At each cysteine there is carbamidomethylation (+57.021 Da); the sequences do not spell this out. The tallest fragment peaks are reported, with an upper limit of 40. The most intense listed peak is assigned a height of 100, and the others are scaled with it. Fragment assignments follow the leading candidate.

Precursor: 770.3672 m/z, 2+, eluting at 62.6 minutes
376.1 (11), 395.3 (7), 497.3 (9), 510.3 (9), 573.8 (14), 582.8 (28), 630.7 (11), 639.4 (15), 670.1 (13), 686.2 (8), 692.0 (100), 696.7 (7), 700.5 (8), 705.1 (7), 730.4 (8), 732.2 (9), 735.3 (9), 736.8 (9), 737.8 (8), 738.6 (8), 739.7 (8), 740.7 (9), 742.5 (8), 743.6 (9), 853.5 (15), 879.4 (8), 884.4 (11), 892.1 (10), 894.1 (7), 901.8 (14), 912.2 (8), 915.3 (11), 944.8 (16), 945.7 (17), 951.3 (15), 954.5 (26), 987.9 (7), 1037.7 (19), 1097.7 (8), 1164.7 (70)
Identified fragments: y4 (510.3), y5 +E (639.4), y7 +TL (853.5), y8 +T (954.5), y10 +PL (1164.7), y10++ (582.8), b3 +DME (376.1), y10-H2O++ (573.8)
Call: DMEPLTTLEFSEK - highly likely
Elemental formula: C67H106N14O25S; Calculated monoisotopic mass: 1538.7174 Da; Precursor error: +1.6 ppm; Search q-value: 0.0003; Precursor neutral mass: 1538.720 Da; Residues whose order the peaks leave open: D1-E3, P4-L5, T7-L8, F10-K13

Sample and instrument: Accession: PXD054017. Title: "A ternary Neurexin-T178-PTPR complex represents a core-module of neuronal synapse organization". Species in the dataset: Mus musculus and Rattus norvegicus. Recorded for this sample: material: brain membrane fraction; treatment: affinity purification with anti-NRX1-3; method: Orbitrap Elite, CID top10. Cleaved with trypsin. Fragmentation = CID. Low-resolution MS/MS; allow 0.5 m/z on fragment masses.